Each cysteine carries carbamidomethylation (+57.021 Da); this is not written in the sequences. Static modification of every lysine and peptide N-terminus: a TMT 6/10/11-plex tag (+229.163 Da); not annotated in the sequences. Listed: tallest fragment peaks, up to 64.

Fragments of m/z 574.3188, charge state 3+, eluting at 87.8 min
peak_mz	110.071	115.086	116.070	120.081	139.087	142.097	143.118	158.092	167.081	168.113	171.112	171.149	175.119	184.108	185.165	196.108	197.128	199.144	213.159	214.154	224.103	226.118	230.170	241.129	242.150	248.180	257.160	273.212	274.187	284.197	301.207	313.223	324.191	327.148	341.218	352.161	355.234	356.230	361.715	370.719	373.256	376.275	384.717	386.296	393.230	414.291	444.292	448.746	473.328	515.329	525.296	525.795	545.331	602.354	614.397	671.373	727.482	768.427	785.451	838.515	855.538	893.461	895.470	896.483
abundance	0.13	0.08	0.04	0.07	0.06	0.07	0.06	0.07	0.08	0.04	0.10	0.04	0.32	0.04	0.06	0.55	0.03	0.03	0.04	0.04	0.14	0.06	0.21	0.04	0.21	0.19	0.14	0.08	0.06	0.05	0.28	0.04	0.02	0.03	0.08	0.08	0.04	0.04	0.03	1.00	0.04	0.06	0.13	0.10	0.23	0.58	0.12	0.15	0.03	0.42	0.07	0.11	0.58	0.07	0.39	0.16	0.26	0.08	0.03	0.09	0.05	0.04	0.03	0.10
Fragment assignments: 175.119 is y1 +R; 274.187 is y2 +V; 373.256 is y3 +V; 444.292 is y4 +A; 515.329 is y5 +A; 614.397 is y6 +V; 727.482 is y7 +L; 855.538 is y8 +Q; 301.207 is b1 +A; 414.291 is b2 +L; 545.331 is b3 +M; 602.354 is b4 +G; 158.092 is y1-NH3; 257.160 is y2-NH3; 356.230 is y3-NH3; 838.515 is y8-NH3; 671.373 is b5-H3PO4; 768.427 is b6-H3PO4; 896.483 is b7-H3PO4; 273.212 is a1; 386.296 is a2; 143.118 is int. VA-CO; 171.112 is int. VA; 171.149 is int. VV-CO; 185.165 is int. LV-CO; 199.144 is int. VV; 213.159 is int. LV; 214.154 is int. QL-CO; 226.118 is int. PQ; 242.150 is int. QL; 284.197 is int. LVA; 341.218 is int. QLV; 355.234 is int. LVAA; 230.170 is intact tag
Sequence: ALMGS(ph)PQLVAAVVR (prob. 99%)
Chemical formula: C70[13C]4H131N19[15N]O22PS; Calculated mass: 1719.9310 Da; Mass error: +2.1 ppm; Share of listed intensity explained: 58%; Backbone bonds with an ion: 12 of 13; Protein: Junction plakoglobin (JUP, P14923); Residues: 178-191; Taxon: Homo sapiens; Measured neutral mass: 1719.935 Da; Residues whose order the peaks leave open: S5-P6

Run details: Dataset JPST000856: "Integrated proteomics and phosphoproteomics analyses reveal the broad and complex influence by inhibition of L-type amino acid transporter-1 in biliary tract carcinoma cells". organism=Homo sapiens. Sample details: strain: HuCCT1; material: biliary tract cancer cells; extract: IMAC phosphopeptide enrichment. Proteolysis: trypsin. The experiment used Q Exactive as its mass spectrometer.